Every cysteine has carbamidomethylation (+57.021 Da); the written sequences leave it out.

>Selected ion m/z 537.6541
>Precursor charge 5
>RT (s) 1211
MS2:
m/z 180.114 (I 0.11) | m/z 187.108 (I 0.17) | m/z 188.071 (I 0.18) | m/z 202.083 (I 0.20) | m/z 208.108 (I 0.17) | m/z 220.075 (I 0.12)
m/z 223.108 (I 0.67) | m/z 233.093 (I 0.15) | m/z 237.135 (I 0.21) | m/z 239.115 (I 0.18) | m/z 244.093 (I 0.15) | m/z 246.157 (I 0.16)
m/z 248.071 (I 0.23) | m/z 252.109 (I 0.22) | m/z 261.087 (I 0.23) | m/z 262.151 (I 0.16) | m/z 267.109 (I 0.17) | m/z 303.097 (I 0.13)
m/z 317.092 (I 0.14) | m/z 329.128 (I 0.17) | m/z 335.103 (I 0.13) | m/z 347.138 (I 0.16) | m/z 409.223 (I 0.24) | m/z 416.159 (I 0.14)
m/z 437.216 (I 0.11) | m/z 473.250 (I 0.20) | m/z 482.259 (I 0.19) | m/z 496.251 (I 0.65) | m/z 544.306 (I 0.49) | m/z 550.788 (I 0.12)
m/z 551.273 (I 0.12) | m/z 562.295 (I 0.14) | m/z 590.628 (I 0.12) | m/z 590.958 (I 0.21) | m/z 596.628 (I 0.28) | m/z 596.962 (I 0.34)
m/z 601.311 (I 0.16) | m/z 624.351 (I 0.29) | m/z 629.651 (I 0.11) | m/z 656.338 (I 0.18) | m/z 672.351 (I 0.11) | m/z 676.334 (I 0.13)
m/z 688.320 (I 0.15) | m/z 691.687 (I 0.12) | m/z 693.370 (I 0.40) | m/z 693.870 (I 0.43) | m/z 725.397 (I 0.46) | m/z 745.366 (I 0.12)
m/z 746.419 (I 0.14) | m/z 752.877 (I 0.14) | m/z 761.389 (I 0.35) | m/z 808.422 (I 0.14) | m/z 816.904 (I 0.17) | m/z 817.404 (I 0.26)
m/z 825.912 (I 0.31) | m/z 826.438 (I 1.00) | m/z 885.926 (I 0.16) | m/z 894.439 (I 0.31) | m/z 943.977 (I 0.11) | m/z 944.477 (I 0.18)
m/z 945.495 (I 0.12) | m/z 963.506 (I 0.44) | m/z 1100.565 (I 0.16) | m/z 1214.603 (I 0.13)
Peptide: NSYSCSVVHEGLHNHHTTKSFSR (near certain, 99%)
Molecular formula: C113H170N38O37S
Monoisotopic mass: 2683.2310 Da
Precursor error: +1.2 ppm
Share of listed intensity explained: 65%
Measured neutral mass: 2683.234 Da
Residues the ladder does not order: N1-S2, Y3-C5, S6-V7, G11-L12, S22-R23
Explained peaks: int(SV) 187.11, b2 202.08, int(SC-28) 220.08, int(VH) 237.14, int(HT) 239.12, int(SC) 248.07, int(HN) 252.11, y2 262.15, int(HE) 267.11, int(SCS-18) 317.09, int(SCS) 335.10, b3-18 347.14, y3 409.22, int(HEGL) 437.22, y8-18^2 473.25, y8^2 482.26, y4 496.25, y9^2 550.79, y15^3 596.63, y15^3 13C 596.96, y5 624.35, y16^3 629.65, y11^2 676.33, y18^3 691.69, y6 725.40, y13-17^2 752.88, y13^2 761.39, y7-18 808.42, y14-18^2 816.90, y14-17^2 817.40, y14^2 825.91, y7 826.44, y15-17^2 885.93, y15^2 894.44, y16^2 943.98, y16^2 13C 944.48, y8-18 945.50, y8 963.51, y9 1100.57, y10 1214.60

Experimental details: Enzyme used for proteolysis: trypsin. Spectra were acquired by HCD fragmentation; the instrument was Q Exactive.